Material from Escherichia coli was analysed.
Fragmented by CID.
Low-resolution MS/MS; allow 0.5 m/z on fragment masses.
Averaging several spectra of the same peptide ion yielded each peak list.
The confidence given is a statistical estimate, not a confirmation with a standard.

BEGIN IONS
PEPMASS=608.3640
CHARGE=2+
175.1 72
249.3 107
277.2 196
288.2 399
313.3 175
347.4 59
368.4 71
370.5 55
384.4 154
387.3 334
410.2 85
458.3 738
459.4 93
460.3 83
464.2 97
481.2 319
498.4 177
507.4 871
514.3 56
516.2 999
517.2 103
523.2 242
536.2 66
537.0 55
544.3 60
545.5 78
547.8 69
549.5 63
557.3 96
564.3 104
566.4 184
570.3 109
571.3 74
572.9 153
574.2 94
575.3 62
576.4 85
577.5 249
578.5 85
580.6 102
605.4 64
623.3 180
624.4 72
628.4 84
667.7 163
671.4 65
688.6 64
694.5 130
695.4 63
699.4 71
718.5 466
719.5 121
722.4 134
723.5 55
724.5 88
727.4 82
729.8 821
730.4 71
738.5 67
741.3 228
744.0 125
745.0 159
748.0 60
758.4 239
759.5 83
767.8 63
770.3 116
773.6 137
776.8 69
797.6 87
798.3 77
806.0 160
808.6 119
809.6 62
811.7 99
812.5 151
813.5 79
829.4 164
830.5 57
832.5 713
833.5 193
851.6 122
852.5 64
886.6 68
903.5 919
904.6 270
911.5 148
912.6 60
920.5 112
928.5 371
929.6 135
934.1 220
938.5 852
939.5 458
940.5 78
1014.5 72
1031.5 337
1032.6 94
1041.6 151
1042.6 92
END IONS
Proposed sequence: ALQANLFAVLR
Conf.: 99%
Modifications: none
Calculated mass: 1214.7135 Da
Explained intensity: 48%
Bonds covered: 10 of 10
Fragment matches: 175.1 -> y1 +R | 288.2 -> y2 +L | 387.3 -> y3 +V | 458.3 -> y4 +A | 605.4 -> y5 +F | 718.5 -> y6 +L | 832.5 -> y7 +N | 903.5 -> y8 +A | 1031.5 -> y9 +Q | 516.2 -> y9^2+ | 572.9 -> y10^2+ +L | 313.3 -> b3 +ALQ | 498.4 -> b5 +AN | 758.4 -> b7 +LF | 829.4 -> b8 +A | 928.5 -> b9 +V | 1041.6 -> b10 +L | 886.6 -> y8-NH3 | 1014.5 -> y9-NH3 | 481.2 -> b5-NH3 | 812.5 -> b8-NH3 | 911.5 -> b9-NH3 | 730.4 -> a7 | 459.4 -> y4 isotope | 719.5 -> y6 isotope | 759.5 -> b7 isotope | 813.5 -> b8-NH3 isotope | 830.5 -> b8 isotope | 833.5 -> y7 isotope | 904.6 -> y8 isotope | 912.6 -> b9-NH3 isotope | 929.6 -> b9 isotope | 1032.6 -> y9 isotope | 1042.6 -> b10 isotope